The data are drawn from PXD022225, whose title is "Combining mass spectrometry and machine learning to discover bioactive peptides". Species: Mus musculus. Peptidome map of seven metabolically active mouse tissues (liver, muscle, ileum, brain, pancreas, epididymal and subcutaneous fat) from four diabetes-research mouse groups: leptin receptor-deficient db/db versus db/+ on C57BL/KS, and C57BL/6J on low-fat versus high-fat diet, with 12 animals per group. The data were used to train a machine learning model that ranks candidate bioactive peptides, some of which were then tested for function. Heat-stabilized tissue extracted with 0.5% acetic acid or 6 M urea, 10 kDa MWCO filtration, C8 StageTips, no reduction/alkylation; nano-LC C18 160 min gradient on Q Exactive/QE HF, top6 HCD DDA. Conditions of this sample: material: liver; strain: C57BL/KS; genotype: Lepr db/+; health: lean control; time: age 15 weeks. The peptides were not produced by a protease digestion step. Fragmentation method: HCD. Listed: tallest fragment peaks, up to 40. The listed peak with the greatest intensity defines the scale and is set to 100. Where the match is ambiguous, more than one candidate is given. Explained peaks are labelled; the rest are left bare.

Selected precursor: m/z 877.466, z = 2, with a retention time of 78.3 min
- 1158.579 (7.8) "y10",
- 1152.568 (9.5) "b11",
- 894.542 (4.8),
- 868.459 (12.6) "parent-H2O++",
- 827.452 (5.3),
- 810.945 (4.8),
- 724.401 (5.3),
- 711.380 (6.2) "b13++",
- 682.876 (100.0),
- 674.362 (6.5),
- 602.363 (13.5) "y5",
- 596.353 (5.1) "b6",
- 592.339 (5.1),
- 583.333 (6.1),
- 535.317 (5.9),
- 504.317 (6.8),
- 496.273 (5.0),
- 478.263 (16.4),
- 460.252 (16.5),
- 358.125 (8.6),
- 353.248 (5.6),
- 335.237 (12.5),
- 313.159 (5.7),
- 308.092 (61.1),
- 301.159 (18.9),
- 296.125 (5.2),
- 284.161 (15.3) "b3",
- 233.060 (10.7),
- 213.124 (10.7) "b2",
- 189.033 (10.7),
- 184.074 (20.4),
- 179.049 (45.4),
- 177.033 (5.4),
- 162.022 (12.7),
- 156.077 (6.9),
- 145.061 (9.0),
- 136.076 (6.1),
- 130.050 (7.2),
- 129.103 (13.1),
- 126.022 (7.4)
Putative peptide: (+42.01)-AVAVGRPSNEELRNLS, probability 0.90
Mods: acetylation on the N-terminus
Chemical formula: C73H124N24O26
Monoisotopic mass: 1752.9119 Da
Share of listed intensity explained: 15%
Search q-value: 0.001
Taxon: Mus musculus
Order taken from the database: A1-V2, V4-R6, P7-E11, L12-R13, N14-S16